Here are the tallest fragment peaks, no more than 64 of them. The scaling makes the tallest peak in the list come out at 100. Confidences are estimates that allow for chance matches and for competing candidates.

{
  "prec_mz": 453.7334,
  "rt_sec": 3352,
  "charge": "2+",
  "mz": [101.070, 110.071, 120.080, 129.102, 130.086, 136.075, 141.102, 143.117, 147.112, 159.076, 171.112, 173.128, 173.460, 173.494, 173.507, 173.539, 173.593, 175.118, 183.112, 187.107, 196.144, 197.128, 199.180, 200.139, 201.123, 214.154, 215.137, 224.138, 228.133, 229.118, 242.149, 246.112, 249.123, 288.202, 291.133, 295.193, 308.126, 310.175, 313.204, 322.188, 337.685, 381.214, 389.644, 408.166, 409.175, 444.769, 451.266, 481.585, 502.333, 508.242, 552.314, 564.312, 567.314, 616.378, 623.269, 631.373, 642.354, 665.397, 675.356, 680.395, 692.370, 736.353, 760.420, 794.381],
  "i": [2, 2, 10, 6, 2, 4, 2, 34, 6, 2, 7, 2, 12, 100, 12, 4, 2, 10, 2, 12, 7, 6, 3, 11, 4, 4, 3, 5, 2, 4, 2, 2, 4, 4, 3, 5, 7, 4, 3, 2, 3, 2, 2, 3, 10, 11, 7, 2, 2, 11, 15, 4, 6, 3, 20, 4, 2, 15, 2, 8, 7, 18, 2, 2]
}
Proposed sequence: GLLDVTC[Carboxymethyl]K (secure)
Modifications: carboxymethylation on C7
Calculated mass: 905.4528 Da
Precursor mass error: -0.6 ppm
Matched intensity: 26%
Backbone bonds with an ion: 6 of 7
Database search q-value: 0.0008
Ion assignments:
| m/z | ion |
|---|---|
| 129.102 | y_1-H2O |
| 130.086 | y_1-NH3 |
| 143.117 | a_2 |
| 147.112 | y_1 |
| 171.112 | b_2 |
| 246.112 | y_4-NH3++ |
| 308.126 | y_2 |
| 381.214 | b_4-H2O |
| 409.175 | y_3 |
| 508.242 | y_4 |
| 623.269 | y_5 |
| 736.353 | y_6 |

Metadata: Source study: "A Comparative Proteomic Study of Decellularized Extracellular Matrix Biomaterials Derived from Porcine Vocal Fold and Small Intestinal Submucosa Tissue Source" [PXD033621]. This sample is of Sus scrofa origin. The proteins underwent trypsin digestion. Instrument used: Orbitrap Fusion.